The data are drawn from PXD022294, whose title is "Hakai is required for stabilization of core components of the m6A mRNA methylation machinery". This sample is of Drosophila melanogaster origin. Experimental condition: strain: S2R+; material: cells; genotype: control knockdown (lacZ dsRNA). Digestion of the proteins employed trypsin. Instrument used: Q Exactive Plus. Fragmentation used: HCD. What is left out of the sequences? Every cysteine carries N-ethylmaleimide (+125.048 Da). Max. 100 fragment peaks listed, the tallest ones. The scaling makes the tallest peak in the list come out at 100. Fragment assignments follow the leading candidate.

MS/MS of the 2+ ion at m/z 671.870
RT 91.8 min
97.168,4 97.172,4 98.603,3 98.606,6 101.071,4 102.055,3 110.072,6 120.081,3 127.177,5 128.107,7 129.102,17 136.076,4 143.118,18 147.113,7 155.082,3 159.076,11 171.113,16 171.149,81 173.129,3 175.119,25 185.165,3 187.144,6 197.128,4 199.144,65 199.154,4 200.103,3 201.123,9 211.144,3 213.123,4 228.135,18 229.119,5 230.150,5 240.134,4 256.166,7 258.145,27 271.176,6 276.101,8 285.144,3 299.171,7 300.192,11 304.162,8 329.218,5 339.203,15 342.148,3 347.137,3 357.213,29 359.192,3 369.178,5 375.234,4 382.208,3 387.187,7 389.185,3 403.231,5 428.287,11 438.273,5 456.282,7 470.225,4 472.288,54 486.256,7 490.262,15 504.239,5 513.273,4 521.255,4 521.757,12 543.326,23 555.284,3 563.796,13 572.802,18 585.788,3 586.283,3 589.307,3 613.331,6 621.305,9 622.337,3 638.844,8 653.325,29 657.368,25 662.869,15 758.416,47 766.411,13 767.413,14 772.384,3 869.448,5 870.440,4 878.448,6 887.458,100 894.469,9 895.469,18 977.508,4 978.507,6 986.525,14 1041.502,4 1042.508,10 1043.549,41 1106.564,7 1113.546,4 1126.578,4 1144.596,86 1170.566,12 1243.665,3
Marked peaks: y1 +R (175.119) | y3 +SL (375.234) | y4 +P (472.288) | y5 +A (543.326) | y6 +N (657.368) | y7 +T (758.416) | y8 +E (887.458) | y9 +V (986.525) | y10 +G (1043.549) | y11 +T (1144.596) | y11^2 (572.802) | y12 +V (1243.665) | y12^2 (622.337) | b2 +VV (199.144) | b3 +T (300.192) | b4 +G (357.213) | b5 +V (456.282) | y2-NH3 (271.176) | y8-H2O (869.448) | y8-NH3 (870.440) | y10-H2O^2 (513.273) | y11-H2O (1126.578) | y11-H2O^2 (563.796) | y12-H2O^2 (613.331) | b4-H2O (339.203) | b5-H2O (438.273) | a2 (171.149) | a4 (329.218) | a5 (428.287) | p-H2O^2 (662.869) | internal-TG (159.076) | internal-VT-CO (173.129) | internal-VT (201.123) | internal-VE (229.119) | internal-VTG-H2O (240.134) | internal-VTG (258.145) | internal-TGVE (387.187) | imm. E (102.055)
Peptide call: VVTGVETNAPSLR (0.99)
PTMs: none; Calculated monoisotopic mass: 1341.7252 Da; Matched intensity: 65%; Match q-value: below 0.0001; Taxon: Drosophila melanogaster; Residues whose order the peaks leave open: S11-L12
Probable co-eluting peptide: VAGAM[+15.9949]QLYSVER, charge 2, m/z 670.34; its peaks: b2 (171.113) | b3 (228.135) | b4 (299.171) | y2 (304.162) | y3 (403.231) | y4 (490.262) | y5 (653.325) | y6 (766.411) | y7 (894.469) | y8 (1041.502)